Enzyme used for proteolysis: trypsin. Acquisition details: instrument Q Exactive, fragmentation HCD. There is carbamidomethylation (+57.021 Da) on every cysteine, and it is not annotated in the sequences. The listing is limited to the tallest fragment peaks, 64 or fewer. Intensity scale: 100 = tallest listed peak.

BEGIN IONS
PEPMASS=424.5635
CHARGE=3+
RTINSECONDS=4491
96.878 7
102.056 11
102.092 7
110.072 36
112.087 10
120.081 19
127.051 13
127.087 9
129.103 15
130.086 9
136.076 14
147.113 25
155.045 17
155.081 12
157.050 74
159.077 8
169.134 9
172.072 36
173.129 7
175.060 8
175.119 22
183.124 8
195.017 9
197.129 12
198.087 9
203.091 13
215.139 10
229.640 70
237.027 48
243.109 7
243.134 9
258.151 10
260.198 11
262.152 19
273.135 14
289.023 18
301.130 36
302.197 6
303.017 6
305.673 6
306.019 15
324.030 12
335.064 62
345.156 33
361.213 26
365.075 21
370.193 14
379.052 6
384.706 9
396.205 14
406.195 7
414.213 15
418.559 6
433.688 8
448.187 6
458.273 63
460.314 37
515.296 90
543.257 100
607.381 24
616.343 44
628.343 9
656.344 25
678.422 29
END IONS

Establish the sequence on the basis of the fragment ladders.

Taking the precursor at m/z 424.5635 with its charge of 3+, we get a neutral mass of 1270.669 Da.

The y series goes from the C-terminus, and its starting value is water plus a proton (19.018):
y1 175.119: +156.101 = R
y2 262.152: +87.033 = S
y4 458.273: +196.121 = a gap (could be P + V, in either order)
y5 515.296: +57.023 = G
y6 616.343: +101.047 = T
Delta mass, final y ion to intact peptide (MH+): 655.33 = an open gap

b series, reading in from the N-terminus, initial value a proton (1.007):
b2 301.130: +300.123 = a gap (could be H + Y, or N + W, in either order)
b3 414.213: +113.083 = L/I
b4 543.257: +129.044 = E
b5 656.344: +113.087 = L/I

Putting the steps together: (300.123 Da)LELTG(196.121 Da)SR. This is not a full sequence. Leu and Ile weigh the same, so both are written L.

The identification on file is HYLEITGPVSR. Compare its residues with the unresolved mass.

300.123 = HY (calculated 300.122)
196.121 = PV (calculated 196.121)
The whole peptide comes to 1270.667 Da, against 1270.669 measured.

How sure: 99%
Peak labels:
y1	175.119
y2	262.152
y4	458.273
y4++	229.640
y5	515.296
y5++	258.151
y6	616.343
b2	301.130
b3	414.213
b4	543.257
b5	656.344
b3-H2O	396.205
b6-H2O++	370.193
a2	273.135
a5	628.343
prec-H2O+++	418.559
internal GP-CO	127.087
internal GP	155.081
internal TG	159.077
internal PV-CO	169.134
internal PV	197.129
internal IT	215.139
internal LE	243.134
internal YLE	406.195
immonium E	102.056
immonium H	110.072
immonium R-NH3	112.087
immonium Y	136.076
Further peaks fit a co-eluting peptide: GNAFVTLK/2 at m/z 425.25, with y1 147.113, b2 172.072, b3 243.109, y2 260.198, y4 460.314, y5 607.381, y6 678.422